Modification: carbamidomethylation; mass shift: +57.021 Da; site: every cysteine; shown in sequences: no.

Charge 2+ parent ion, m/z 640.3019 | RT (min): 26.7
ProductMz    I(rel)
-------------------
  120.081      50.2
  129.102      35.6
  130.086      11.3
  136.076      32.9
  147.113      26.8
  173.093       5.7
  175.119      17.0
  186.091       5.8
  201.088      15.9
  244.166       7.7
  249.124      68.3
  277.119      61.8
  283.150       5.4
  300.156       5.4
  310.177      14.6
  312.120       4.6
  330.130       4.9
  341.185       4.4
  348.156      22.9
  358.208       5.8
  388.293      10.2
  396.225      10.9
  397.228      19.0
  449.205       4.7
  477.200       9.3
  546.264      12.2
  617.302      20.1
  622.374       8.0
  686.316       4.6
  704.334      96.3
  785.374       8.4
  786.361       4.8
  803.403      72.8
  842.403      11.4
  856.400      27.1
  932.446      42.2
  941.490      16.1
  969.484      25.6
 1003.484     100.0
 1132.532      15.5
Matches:
1. FEAEVSANQER (near certain)
Modifications: none
Calculated mass: 1278.5840 Da
Precursor error: +4.1 ppm
Matched intensity: 68%
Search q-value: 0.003
Precursor neutral mass: 1278.589 Da
Peptide ends: one end was not made by the enzyme
Residues whose order the peaks leave open: N8-E10
Labelled peaks: y1 = 175.12 | y4 = 546.26 | y5 = 617.30 | y6 = 704.33 | y7 = 803.40 | y8 = 932.45 | y9 = 1003.48 | y10 = 1132.53 | b2 = 277.12 | b3 = 348.16 | b4 = 477.20 | a2 = 249.12 | a4 = 449.21 | int EA-CO = 173.09 | int EA = 201.09 | int AEV = 300.16 | int EAE-H2O = 312.12 | int EAE = 330.13 | F immonium = 120.08

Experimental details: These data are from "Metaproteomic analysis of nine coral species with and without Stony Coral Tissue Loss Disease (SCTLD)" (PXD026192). Sample conditions: organism: Meandrina meandrites; material: coral nubbin (tissue with skeleton). Protease used: trypsin. Note that the instrument was Orbitrap Fusion Lumos.